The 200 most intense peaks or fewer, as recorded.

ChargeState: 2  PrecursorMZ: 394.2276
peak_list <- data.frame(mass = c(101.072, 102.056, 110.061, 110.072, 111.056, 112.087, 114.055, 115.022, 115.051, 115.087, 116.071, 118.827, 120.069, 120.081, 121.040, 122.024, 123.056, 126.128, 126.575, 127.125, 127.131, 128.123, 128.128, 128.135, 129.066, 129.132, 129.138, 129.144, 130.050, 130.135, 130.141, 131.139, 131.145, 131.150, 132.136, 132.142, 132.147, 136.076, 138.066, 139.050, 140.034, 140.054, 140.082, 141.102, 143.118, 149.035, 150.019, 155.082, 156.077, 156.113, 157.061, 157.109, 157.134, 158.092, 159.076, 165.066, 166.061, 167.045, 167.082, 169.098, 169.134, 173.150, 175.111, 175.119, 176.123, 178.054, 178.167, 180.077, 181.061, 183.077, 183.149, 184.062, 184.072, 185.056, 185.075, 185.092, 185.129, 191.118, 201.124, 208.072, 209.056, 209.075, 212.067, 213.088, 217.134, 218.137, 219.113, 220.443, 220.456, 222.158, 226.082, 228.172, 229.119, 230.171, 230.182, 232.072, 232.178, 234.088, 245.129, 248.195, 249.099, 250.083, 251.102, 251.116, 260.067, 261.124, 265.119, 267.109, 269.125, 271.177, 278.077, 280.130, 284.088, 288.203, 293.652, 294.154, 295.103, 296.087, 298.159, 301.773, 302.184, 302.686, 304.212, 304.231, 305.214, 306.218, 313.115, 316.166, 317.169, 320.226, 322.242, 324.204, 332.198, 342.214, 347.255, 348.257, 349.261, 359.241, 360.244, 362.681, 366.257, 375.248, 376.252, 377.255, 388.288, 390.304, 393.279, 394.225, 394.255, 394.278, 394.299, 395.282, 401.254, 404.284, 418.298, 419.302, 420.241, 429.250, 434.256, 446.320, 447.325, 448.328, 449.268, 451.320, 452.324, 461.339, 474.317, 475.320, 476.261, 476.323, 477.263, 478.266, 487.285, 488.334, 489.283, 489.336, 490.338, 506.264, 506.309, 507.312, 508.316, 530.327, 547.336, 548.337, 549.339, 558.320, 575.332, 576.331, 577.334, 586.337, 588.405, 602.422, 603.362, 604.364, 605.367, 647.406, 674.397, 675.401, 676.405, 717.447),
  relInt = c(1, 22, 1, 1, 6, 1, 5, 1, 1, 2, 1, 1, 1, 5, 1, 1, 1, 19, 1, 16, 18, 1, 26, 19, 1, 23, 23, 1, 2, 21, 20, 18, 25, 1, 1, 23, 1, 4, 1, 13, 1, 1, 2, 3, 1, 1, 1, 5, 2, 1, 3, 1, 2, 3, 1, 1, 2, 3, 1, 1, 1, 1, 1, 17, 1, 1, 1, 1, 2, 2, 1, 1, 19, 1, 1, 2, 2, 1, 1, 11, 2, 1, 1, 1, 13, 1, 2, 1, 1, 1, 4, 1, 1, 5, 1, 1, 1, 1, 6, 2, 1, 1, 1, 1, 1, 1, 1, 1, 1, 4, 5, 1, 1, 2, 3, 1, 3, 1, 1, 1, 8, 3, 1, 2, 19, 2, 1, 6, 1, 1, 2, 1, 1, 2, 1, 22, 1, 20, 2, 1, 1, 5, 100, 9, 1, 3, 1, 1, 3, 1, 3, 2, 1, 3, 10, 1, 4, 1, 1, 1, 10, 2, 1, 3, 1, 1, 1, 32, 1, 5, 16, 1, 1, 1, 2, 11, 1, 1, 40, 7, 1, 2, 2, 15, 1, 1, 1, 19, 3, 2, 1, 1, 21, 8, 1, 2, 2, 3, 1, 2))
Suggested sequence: [Acetyl]-AAPFALR
Certainty: 0.99
Modified residues: acetylation on the N-terminus
Calculated mass: 786.4388 Da
Precursor mass error: +2.3 ppm
Intensity explained: 43%
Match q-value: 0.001
From protein: NADH dehydrogenase [ubiquinone] 1 alpha subcomplex subunit 6 (At3g12260, Q9LHI0)
Order taken from the database: none
Ions assigned: 175.119: y1+, 288.203: y2+, 359.241: y3+, 506.309: y4+, 603.362: y5+, 302.184: y5++, 674.397: y6+, 114.055: b1+, 185.092: b2+, 157.109: y1-H2O+, 158.092: y1-NH3+, 271.177: y2-NH3+, 342.214: y3-NH3+, 489.283: y4-NH3+, 586.337: y5-NH3+, 167.082: b2-H2O+, 394.225: prec++, 316.166: internal APF, 332.198: internal FAL, 429.250: internal PFAL, 112.087: imm. R-NH3, 120.081: imm. F, 126.128: reporter, 127.125: reporter, 127.131: reporter, 128.123: reporter, 128.128: reporter, 128.135: reporter, 129.132: reporter, 129.138: reporter, 129.144: reporter, 130.135: reporter, 130.141: reporter, 131.139: reporter, 131.145: reporter, 131.150: reporter, 132.136: reporter, 132.142: reporter, 132.147: reporter, 176.123: y1+ isotope, 302.686: y5++ isotope, 317.169: internal APF isotope, 360.244: y3+ isotope, 507.312: y4+ isotope, 508.316: y4+ 2nd isotope, 604.364: y5+ isotope, 605.367: y5+ 2nd isotope

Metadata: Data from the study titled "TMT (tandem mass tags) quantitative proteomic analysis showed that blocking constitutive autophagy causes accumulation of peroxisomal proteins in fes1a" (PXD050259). This one is from Arabidopsis thaliana. Digested with trypsin. Instrument used: Q Exactive HF. Fragmentation used: HCD.